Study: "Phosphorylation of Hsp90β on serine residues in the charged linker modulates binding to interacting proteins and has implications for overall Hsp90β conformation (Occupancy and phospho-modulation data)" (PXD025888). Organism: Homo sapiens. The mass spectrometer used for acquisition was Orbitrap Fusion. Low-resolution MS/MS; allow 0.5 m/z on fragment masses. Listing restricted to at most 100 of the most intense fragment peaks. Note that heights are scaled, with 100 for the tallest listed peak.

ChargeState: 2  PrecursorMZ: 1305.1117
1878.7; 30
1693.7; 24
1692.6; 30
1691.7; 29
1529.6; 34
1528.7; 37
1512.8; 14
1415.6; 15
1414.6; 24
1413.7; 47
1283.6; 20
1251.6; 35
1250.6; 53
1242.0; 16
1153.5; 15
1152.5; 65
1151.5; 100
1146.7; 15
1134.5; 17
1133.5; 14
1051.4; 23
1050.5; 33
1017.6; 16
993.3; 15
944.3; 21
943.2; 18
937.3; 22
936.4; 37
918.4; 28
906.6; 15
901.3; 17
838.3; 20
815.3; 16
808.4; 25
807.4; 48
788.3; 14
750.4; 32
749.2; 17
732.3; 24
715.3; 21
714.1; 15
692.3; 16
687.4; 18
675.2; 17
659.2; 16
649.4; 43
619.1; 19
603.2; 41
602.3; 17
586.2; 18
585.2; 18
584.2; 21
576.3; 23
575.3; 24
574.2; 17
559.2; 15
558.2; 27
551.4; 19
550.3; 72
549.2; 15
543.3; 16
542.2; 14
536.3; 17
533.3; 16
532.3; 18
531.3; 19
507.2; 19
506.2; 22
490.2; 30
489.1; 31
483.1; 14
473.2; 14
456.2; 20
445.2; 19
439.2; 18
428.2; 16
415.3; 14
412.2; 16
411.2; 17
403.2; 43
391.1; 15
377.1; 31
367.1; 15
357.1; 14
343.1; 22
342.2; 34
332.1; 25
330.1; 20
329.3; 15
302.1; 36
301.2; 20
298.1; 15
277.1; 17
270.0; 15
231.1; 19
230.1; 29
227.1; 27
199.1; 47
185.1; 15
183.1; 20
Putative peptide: LIDNFEGEYDYVTNEGTVFTFK(+8.01)
Confidence: 0.99
Modified residues: a heavy SILAC label on K22
Precursor error: -0.5 ppm
Explained intensity: 51%
Protein match: Prolyl endopeptidase (PREP, P48147)
Taxon: Homo sapiens
Neutral mass: 2608.209 Da
Annotated peaks: 302.1: y2 +FK(+8.01), 403.2: y3 +T, 550.3: y4 +F, 649.4: y5 +V, 750.4: y6 +T, 807.4: y7 +G, 936.4: y8 +E, 1050.5: y9 +N, 1151.5: y10 +T, 1250.6: y11 +V, 1413.7: y12 +Y, 1528.7: y13 +D, 1691.7: y14 +Y, 227.1: b2 +LI, 342.2: b3 +D, 456.2: b4 +N, 603.2: b5 +F, 732.3: b6 +E, 918.4: b8 +GE, 439.2: b4-NH3, 715.3: b6-NH3, 901.3: b8-NH3, 199.1: a2, 428.2: a4, 575.3: a5, 1134.5: y10-NH3 or y19++, 551.4: y4 iso1, 808.4: y7 iso1, 937.3: y8 iso1, 1051.4: y9 iso1, 1152.5: y10 iso1, 1251.6: y11 iso1, 1414.6: y12 iso1, 1529.6: y13 iso1, 1692.6: y14 iso1